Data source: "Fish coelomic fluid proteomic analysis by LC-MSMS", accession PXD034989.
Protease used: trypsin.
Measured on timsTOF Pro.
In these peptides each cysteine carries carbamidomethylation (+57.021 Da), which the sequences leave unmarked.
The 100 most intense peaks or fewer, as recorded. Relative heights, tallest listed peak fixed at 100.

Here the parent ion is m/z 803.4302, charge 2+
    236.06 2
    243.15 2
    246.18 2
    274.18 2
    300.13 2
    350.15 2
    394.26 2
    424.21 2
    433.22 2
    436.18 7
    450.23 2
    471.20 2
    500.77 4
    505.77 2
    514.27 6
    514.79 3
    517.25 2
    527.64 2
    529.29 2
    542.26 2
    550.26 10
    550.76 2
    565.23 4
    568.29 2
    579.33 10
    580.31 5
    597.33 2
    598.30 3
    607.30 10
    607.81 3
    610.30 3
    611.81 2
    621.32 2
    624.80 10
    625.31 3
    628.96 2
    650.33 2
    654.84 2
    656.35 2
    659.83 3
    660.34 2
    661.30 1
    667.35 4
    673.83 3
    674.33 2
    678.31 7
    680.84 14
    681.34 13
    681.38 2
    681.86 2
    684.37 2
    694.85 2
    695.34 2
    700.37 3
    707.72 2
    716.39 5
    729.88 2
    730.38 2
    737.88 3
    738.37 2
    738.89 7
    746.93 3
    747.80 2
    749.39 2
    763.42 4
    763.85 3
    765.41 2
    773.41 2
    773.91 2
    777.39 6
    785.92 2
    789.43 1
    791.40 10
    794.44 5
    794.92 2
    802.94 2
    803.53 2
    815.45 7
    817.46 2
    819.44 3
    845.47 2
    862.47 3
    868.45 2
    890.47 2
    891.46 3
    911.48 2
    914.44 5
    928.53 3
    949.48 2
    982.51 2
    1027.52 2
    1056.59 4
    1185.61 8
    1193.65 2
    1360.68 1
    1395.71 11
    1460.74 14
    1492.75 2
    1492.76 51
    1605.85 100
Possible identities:
- IPSDHQIVHWFVK, secure
Modifications: none; Monoisotopic mass: 1604.8463 Da; Intensity explained: 62%; Bonds covered: 12 of 12; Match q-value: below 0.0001; Precursor neutral mass: 1604.846 Da
Fragment annotation:
mz,ion
246.18,y2
433.22,int(WFV)
514.27,b9^2+
550.26,b5
565.23,int(PSDHQ)
579.33,y4
597.33,y9^2+
598.30,b10-H2O^2+
607.30,b10^2+
607.81,b10^2+ 13C
650.33,a6
654.84,y10^2+
661.30,b6-NH3
678.31,b6
680.84,b11^2+
681.34,b11^2+ 13C
716.39,y5
730.38,b12^2+
737.88,y12-H2O^2+
738.37,y12-H2O^2+ 13C
791.40,b7
794.44,precursor-H2O^2+
794.92,precursor-NH3^2+
815.45,y6
890.47,b8
928.53,y7
1027.52,b9
1056.59,y8
1193.65,y9
1360.68,b11
1395.71,y11
1492.76,y12
1605.85,precursor